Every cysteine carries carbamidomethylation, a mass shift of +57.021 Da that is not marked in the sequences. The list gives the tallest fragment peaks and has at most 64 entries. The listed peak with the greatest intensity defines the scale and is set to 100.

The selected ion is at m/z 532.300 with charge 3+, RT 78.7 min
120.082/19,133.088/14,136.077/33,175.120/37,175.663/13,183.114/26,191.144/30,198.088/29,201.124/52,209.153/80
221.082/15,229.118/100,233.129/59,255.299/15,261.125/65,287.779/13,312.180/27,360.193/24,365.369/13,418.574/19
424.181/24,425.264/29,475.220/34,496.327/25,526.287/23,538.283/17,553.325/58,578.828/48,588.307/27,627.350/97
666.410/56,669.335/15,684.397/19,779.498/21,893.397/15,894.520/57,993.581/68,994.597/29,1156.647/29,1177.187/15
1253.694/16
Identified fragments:
136.08 immonium Y
175.12 y1
201.12 a2
229.12 b2
233.13 int(PY-CO)
261.13 int(PY)
312.18 y2
360.19 int(PYV)
418.57 y10^3
425.26 y3
475.22 int(PYVD)
553.33 y4
578.83 y9^2
588.31 int(PYVDL)
627.35 y10^2
666.41 y5
779.50 y6
894.52 y7
993.58 y8
1156.65 y9
1253.69 y10
Call: LDLPYVDLLQIHR
Match confidence: 99%
Modifications: none | Molecular formula: C74H119N19O20 | Calculated mass: 1593.8879 Da | Backbone bonds with an ion: 11 of 12 | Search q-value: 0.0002 | Source protein: DNA, SC111 (AO090701000824, Q2U7I7) | Protein positions: 135-147 | Organism: Aspergillus oryzae

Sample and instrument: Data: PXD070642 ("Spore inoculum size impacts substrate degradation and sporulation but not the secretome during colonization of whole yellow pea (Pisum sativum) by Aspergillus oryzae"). Species in the dataset: Lathyrus oleraceus and Aspergillus oryzae RIB40. Experimental condition: material: aqueous extract of colonized pea; time: 7 days; medium: whole yellow pea (solid-state fermentation). The protein sample was treated with trypsin for digestion. The mass spectrometer used for acquisition was Orbitrap Exploris 480.